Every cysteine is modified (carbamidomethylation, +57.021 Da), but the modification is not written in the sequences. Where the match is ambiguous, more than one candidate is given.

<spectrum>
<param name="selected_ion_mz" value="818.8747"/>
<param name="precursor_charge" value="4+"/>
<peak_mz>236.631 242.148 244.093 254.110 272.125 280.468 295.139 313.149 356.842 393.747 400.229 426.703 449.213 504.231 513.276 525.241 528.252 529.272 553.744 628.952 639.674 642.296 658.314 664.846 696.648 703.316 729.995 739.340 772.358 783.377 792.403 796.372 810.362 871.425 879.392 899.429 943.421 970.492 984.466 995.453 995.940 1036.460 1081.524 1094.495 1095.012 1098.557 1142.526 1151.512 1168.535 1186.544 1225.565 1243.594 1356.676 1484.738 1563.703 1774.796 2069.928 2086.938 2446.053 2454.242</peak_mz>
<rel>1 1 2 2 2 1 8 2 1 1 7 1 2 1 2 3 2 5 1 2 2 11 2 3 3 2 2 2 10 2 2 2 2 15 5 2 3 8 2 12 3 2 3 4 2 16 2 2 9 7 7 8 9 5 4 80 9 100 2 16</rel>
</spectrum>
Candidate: DQQRNPGTSTTPSQPNSAGVQDTEMGPCRR (0.90)
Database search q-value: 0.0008; Measured neutral mass: 3271.470 Da
Labelled peaks: b_2 244.09, internal PSQ-H2O 295.14, internal PSQ 313.15, b_8++ 449.21, b_4 528.25, b_5 642.30, y_12++ 703.32, y_20+++ 730.00, b_6 739.34, b_7 796.37, y_17-NH3++ 943.42, y_18++ 995.45, y_20++ 1094.50, b_11-H2O 1168.54, b_11 1186.54, y_14 1563.70, y_16 1774.80, y_19-NH3 2069.93, y_19 2086.94

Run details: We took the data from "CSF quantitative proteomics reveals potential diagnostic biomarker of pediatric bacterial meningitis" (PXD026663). This sample is of Homo sapiens origin. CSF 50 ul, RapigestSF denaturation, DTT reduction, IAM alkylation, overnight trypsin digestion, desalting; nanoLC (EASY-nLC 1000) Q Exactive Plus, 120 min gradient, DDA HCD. Sample conditions: material: cerebrospinal fluid. The proteins underwent trypsin digestion. Peaks come from MaxQuant's processed lists, in which most multiply charged fragments are given as 1+.